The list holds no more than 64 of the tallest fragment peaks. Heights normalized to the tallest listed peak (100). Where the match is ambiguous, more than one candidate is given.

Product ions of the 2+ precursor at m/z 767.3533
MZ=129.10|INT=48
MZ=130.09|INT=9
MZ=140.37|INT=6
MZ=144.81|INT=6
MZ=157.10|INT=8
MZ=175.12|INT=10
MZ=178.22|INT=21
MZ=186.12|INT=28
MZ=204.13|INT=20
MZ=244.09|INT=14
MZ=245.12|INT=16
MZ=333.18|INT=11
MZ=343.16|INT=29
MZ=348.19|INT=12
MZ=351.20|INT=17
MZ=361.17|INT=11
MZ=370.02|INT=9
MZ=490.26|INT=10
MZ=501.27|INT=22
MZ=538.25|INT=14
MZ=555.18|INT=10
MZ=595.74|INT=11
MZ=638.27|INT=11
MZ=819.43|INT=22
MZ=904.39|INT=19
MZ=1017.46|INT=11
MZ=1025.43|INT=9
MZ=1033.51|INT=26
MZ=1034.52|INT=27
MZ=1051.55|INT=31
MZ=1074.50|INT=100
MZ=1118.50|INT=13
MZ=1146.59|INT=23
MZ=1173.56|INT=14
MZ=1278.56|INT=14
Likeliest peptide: GVVC(cam)TLHEGDDFGK
Reliability: firm, 99%
Other contenders: none
Molecular formula: C65H100N18O23S
Intensity explained: 30%
Organism: Homo sapiens
Order not fixed by the main ion series: G1-V2, H7-E8, G9-D11, G13-K14
Peak labels:
129.10 → a2
130.09 → y1-17
157.10 → b2
186.12 → y2-18
204.13 → y2
351.20 → y3
638.27 → y6
904.39 → y8
1017.46 → y9
1118.50 → y10
1278.56 → y11

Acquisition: Species sampled: Homo sapiens. Recorded for this sample: material: retinal pigment epithelium, organelle-enriched fraction; clinical group: no AMD (Minnesota Grading System stage 1). The protease used was trypsin. The instrument in this experiment was Orbitrap Fusion Lumos.